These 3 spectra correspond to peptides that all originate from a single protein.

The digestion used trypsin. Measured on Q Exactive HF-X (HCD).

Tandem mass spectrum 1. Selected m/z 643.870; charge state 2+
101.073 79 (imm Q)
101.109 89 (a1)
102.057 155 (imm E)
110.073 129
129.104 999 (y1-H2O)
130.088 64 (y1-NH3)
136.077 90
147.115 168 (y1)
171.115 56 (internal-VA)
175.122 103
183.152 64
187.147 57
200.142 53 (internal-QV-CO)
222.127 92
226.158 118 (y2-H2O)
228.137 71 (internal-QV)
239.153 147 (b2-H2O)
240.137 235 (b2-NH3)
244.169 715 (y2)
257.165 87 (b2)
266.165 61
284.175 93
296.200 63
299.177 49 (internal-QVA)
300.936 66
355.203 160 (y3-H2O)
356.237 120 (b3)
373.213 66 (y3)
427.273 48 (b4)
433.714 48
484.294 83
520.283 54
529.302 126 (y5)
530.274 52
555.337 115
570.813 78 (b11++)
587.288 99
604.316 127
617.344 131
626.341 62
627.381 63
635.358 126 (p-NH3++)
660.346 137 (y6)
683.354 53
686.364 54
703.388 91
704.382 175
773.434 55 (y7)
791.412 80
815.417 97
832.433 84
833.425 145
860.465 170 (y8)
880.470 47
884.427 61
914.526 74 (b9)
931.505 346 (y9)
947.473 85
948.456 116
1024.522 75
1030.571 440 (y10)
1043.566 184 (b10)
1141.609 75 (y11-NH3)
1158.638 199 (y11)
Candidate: KQVASIMGVEPK [0.99]

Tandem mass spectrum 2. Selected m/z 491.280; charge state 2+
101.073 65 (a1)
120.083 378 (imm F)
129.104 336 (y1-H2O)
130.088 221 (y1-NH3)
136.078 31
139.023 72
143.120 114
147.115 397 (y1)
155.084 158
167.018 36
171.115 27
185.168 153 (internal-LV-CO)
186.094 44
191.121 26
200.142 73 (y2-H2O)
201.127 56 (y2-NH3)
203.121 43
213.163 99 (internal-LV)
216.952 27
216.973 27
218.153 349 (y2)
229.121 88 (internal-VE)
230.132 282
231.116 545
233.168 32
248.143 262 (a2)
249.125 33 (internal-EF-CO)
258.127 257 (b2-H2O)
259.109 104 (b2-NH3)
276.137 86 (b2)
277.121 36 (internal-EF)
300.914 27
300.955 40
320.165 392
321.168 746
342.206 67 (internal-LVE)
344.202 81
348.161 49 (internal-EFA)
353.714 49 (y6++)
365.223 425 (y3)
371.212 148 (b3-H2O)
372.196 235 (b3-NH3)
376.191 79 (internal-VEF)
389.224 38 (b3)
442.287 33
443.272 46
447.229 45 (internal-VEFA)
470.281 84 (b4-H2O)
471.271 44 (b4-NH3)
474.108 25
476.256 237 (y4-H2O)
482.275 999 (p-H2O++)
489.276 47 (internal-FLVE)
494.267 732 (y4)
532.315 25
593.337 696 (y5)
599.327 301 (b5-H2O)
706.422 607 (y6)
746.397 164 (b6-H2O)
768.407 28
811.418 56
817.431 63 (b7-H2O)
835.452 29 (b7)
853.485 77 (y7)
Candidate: QFLVEFAK [0.99]

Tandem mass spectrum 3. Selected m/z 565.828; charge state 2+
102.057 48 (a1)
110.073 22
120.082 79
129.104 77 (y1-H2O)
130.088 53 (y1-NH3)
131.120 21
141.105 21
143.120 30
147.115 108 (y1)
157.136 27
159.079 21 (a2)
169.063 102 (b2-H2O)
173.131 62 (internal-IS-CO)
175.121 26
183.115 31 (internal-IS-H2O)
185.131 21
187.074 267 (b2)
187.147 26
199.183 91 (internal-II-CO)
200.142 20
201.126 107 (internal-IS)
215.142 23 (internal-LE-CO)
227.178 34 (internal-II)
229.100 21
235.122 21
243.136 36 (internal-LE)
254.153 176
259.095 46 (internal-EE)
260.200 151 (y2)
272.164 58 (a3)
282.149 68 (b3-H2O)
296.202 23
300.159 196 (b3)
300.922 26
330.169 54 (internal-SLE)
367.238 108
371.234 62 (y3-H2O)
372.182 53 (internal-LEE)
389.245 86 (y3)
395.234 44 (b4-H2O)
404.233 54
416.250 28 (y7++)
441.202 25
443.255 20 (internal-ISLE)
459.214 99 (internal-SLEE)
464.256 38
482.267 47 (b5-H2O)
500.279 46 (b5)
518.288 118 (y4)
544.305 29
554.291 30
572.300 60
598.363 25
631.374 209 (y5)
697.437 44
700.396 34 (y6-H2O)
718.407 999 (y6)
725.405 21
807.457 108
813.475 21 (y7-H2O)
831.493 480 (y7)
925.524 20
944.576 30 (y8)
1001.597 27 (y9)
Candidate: EGIISLEELK [0.99]
Probable co-eluting peptide: KNLIEVPMVESTIPHEVIGR (4+, m/z 566.07): 175.121: y1 | 598.363: b5 | 697.437: b6 | 807.457: y7 | 925.524: b8

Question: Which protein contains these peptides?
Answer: Cysteine desulfurase family protein (RAK27_16265, A0AAW9JX89, Carnobacterium maltaromaticum).

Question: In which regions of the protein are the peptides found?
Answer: KQVASIMGVEPK (50-61), EGIISLEELK (123-132), QFLVEFAK (363-370).

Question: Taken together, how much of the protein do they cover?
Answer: Of the 379 residues in the protein, the peptides cover 30, or 8%.